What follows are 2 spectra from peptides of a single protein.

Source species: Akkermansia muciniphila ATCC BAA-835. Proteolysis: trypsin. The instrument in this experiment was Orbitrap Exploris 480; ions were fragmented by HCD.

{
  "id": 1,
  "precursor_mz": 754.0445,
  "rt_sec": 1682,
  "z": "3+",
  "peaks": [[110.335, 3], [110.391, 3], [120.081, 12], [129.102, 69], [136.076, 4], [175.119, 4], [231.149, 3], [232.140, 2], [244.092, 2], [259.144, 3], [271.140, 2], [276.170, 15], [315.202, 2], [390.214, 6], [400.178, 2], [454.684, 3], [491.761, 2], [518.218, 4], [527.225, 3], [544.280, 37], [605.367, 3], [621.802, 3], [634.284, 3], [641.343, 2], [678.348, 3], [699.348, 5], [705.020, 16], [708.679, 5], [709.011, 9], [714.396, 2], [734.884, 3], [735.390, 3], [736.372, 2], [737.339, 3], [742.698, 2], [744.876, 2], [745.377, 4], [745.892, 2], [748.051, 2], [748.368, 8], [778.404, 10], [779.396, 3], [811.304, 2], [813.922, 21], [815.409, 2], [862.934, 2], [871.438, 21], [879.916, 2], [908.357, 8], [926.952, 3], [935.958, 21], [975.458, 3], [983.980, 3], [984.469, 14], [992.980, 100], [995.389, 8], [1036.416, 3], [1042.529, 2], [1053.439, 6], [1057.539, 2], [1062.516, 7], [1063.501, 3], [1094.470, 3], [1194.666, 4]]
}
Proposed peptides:
- FKNEDASLLMELERQHSGR - 99%
Ion assignments:
- 120.081: imm. F
- 175.119: y_1
- 232.140: y_2
- 244.092: int NE
- 259.144: b_2-NH3
- 276.170: b_2
- 390.214: b_3
- 491.761: y_8(2+)
- 621.802: y_10(2+)
- 634.284: b_5
- 678.348: y_11(2+)
- 705.020: y_18(3+)
- 734.884: y_12(2+)
- 735.390: y_12(2+) iso1
- 748.368: p-NH3(3+)
- 778.404: y_13(2+)
- 813.922: y_14(2+)
- 871.438: y_15(2+)
- 926.952: y_16-H2O(2+)
- 935.958: y_16(2+)
- 983.980: y_17-H2O(2+)
- 984.469: y_17-NH3(2+)
- 992.980: y_17(2+)

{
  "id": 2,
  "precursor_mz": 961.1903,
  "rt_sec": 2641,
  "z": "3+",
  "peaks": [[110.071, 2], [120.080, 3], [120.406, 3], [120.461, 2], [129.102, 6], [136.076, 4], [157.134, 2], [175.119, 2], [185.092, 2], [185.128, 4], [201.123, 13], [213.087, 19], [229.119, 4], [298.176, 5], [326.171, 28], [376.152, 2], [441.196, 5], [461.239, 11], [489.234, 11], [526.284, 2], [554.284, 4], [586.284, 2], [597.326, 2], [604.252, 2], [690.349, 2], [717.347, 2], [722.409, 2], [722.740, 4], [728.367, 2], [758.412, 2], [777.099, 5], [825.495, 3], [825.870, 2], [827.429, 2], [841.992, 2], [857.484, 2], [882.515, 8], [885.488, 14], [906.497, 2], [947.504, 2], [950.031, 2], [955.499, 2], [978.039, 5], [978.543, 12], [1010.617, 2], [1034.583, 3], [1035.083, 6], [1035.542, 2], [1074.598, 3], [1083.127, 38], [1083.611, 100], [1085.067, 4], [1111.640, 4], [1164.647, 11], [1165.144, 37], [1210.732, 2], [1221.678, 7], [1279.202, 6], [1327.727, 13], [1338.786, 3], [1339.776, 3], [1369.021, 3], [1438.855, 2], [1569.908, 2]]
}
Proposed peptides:
- DIPDIYPIGSEIMVQVTKGPIGTKGPR - 99%
Ion assignments:
- 136.076: imm. Y
- 175.119: y_1
- 201.123: a_2
- 229.119: b_2
- 298.176: a_3
- 326.171: b_3
- 441.196: b_4
- 489.234: int PDIY
- 526.284: a_5
- 554.284: b_5
- 586.284: int PDIYP
- 597.326: int PIGSEI
- 717.347: b_6
- 825.495: y_8
- 882.515: y_9
- 955.499: p-NH3(3+)
- 978.039: y_19(2+)
- 978.543: y_19(2+) iso1
- 1010.617: y_10
- 1034.583: y_20(2+)
- 1035.083: y_20(2+) iso1
- 1074.598: y_21-NH3(2+)
- 1083.127: y_21(2+)
- 1164.647: y_22(2+)
- 1210.732: y_12
- 1338.786: y_13

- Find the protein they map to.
  Ribonuclease G (Amuc_0541, B2UP09).

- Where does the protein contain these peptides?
  DIPDIYPIGSEIMVQVTKGPIGTKGPR (103-129), FKNEDASLLMELERQHSGR (466-484).

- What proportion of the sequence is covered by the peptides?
  They cover 9% of the protein, 46 of its 515 residues.